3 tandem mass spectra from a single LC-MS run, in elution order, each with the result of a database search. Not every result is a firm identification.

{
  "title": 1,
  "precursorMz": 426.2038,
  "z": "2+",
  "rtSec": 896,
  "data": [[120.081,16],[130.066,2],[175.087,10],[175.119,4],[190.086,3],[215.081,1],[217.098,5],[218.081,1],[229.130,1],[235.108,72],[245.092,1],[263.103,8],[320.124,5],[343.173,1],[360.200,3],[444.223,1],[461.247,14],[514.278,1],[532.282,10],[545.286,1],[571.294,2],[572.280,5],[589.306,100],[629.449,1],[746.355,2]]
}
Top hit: DFGATNAR
Match confidence: 90%
Alternatives: none in contention
Organism: Acanthamoeba castellanii
Stretches of unproven order: D1-F2, N6-A7
Peaks accounted for: 175.12 y1; 360.20 y3; 461.25 y4; 532.28 y5; 589.31 y6; 263.10 b2; 320.12 b3; 229.13 y2-17; 343.17 y3-17; 444.22 y4-17; 514.28 y5-18; 571.29 y6-18; 572.28 y6-17; 245.09 b2-18; 235.11 a2; 120.08 F immonium

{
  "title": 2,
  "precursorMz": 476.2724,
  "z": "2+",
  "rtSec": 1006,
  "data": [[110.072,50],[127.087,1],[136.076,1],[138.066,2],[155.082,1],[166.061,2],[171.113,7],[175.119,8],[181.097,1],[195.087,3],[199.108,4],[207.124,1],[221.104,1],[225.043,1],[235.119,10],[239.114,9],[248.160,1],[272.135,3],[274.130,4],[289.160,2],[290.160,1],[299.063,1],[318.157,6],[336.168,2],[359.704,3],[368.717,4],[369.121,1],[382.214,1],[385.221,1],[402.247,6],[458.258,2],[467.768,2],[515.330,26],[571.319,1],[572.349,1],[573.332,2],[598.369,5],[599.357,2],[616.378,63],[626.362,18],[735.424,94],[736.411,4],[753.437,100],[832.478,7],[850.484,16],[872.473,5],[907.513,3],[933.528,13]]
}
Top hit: TPHTLLNR
Match confidence: 98%
Alternatives: none in contention
Stretches of unproven order: none
Peaks accounted for: 175.12 y1; 289.16 y2; 402.25 y3; 515.33 y4; 616.38 y5; 753.44 y6; 850.48 y7; 199.11 b2; 336.17 b3; 272.14 y2-17; 385.22 y3-17; 598.37 y5-18; 599.36 y5-17; 735.42 y6-18; 736.41 y6-17; 832.48 y7-18; 181.10 b2-18; 318.16 b3-18; 171.11 a2; 207.12 internal PH-28; 221.10 internal HT-18; 235.12 internal PH; 239.11 internal HT; 110.07 H immonium

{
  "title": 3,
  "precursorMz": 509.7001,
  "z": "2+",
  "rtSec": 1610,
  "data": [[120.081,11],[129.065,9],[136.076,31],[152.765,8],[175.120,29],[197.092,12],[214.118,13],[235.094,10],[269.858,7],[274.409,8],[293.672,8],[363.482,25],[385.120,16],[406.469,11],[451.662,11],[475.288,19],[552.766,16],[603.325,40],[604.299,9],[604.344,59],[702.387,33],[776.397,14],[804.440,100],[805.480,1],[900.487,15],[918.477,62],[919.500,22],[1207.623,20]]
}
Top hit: not identified

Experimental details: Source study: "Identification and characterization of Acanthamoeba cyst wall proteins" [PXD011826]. The specimen is from Acanthamoeba castellanii str. Neff. The sample: strain: Neff; material: purified mature cyst walls. The digestion used trypsin.